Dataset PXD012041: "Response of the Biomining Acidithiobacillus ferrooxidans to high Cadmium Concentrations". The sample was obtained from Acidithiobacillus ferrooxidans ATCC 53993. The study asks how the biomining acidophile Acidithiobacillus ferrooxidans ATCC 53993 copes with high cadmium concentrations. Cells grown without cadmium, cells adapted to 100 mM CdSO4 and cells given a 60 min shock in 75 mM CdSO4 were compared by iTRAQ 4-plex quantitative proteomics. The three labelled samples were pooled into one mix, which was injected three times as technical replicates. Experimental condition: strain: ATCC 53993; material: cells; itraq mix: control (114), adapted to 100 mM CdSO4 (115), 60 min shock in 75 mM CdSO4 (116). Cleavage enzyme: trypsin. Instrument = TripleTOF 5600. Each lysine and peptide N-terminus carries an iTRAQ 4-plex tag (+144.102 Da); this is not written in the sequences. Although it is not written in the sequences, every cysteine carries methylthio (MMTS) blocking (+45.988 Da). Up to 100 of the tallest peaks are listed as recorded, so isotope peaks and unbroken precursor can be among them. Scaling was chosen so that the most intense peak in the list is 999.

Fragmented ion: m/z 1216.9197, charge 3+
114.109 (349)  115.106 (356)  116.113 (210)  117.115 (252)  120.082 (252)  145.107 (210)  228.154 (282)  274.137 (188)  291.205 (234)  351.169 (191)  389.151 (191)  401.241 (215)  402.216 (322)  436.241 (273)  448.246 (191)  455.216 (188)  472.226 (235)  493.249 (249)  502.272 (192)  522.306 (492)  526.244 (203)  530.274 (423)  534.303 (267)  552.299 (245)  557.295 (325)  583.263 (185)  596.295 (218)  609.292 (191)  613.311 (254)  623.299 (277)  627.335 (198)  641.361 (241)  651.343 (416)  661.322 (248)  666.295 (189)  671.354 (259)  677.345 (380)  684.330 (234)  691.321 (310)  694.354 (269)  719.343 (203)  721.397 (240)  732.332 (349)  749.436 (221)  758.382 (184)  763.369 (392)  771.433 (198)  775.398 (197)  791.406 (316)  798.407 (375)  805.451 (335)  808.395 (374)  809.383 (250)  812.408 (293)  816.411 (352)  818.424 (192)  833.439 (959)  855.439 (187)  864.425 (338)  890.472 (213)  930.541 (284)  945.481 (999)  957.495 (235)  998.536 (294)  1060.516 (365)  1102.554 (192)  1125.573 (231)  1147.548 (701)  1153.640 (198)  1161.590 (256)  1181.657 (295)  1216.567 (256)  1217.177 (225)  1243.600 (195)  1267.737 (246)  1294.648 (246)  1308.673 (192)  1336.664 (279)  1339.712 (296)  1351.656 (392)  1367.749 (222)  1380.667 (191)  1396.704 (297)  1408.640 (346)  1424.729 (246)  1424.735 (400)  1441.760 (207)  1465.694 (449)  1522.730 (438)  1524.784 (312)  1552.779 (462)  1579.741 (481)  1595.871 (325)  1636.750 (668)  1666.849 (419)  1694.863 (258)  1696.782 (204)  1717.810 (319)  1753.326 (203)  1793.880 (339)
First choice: AGQEFRPPPGWGQAAGGGFGGGGGGFSDFFESIFR (prob. 98%)
PTMs: only the fixed ones; Precursor error: +7.7 ppm; Matched intensity: 41%; Bond coverage: 19 of 34; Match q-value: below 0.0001; From protein: J domain-containing protein (DN052_11735, A0A2W1KFB7); Organism: Acidithiobacillus ferrooxidans; Neutral mass: 3647.737 Da
Peak annotations:
522.306  y4
651.343  y5 +E
798.407  y6 +F
945.481  y7 +F
1060.516  y8 +D
1147.548  y9 +S
1351.656  y11 +GF
1408.640  y12 +G
1465.694  y13 +G
1522.730  y14 +G
1579.741  y15 +G
1636.750  y16 +G
530.274  b4
677.345  b5 +F
833.439  b6 +R
1424.729  b12
1552.779  b13 +Q
812.408  b14^2 +A
1694.863  b15 +A
816.411  b6-17
805.451  a6
1524.784  a13
526.244  internal-PGWGQ
623.299  internal-PPGWGQ
120.082  Imm-F
114.109  reporter ion
115.106  reporter ion
116.113  reporter ion
117.115  reporter ion